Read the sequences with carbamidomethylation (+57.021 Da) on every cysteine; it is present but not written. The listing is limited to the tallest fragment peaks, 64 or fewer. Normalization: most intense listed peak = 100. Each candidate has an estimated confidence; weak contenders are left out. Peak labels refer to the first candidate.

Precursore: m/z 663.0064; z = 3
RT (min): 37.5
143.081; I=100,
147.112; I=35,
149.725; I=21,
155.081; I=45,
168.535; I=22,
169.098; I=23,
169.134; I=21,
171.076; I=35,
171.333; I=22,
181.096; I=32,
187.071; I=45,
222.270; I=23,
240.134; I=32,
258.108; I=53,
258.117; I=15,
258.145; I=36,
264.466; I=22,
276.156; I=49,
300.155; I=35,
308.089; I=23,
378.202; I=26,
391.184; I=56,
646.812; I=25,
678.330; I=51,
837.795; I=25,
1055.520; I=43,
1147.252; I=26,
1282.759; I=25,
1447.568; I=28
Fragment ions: {"b2": 143.081, "y1": 147.112, "int(AGE)": 258.108, "y2-H2O": 258.145, "y2": 276.156, "int(GEL)": 300.155, "int(TYL)": 378.202, "y3": 391.184, "y6": 678.330, "y9": 1055.520}
Possible peptides: {"AAAGELYQKTYLTSVDEK": "good, 90%"}
Modified residues: none | Formula: C88H139N21O31 | Precursor mass error: +1.4 ppm | Backbone bonds with an ion: 6 of 17 | Residues whose order the peaks leave open: A3-K9, T10-L12, T13-V15

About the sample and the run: This sample is of Rattus rattus origin. Conditions of this sample: material: limb bone; extract: acid-insoluble guanidine hydrochloride extract. Digest: trypsin. The measurements were made on Q Exactive HF.